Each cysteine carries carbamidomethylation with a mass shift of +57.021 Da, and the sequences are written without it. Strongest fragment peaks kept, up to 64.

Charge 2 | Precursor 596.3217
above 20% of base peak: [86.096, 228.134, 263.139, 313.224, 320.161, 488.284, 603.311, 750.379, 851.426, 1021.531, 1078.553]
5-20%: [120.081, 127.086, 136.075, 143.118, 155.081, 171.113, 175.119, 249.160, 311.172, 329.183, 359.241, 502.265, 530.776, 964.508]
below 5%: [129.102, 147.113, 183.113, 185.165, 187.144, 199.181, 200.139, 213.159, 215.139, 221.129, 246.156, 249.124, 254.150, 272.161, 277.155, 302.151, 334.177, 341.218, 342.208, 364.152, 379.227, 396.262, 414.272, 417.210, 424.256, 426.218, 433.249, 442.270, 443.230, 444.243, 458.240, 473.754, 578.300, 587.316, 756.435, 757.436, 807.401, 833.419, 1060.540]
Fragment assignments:
175.12	y1
246.16	y2
359.24	y3
488.28	y4
603.31	y5
750.38	y6
851.43	y7
426.22	y7 2+
964.51	y8
1021.53	y9
1078.55	y10
171.11	b2
228.13	b3
341.22	b4
442.27	b5
417.21	y7-H2O 2+
473.75	y8-H2O 2+
502.27	y9-H2O 2+
1060.54	y10-H2O
530.78	y10-H2O 2+
424.26	b5-H2O
143.12	a2
200.14	a3
313.22	a4
414.27	a5
587.32	precursor-H2O 2+
187.14	int(LT-CO)
215.14	int(LT)
221.13	int(TF-CO)
249.12	int(TF)
254.15	int(GLT-H2O)
272.16	int(GLT)
329.18	int(GGLT)
364.15	int(TFD)
86.10	immonium L/I
120.08	immonium F
What it could be:
* IGGLTFDELAR	99%
Molecular formula: C53H86N14O17; Precursor mass error: -0.6 ppm; Bonds covered: 10 of 10; Organism: Pisum sativum; Neutral mass: 1190.629 Da

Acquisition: The sample was prepared from Lathyrus oleraceus. Recorded for this sample: material: chloroplast membrane fraction; extract: sucrose gradient membrane fraction, in-gel tryptic digest. Enzyme: trypsin. The measurements were made on Orbitrap Eclipse.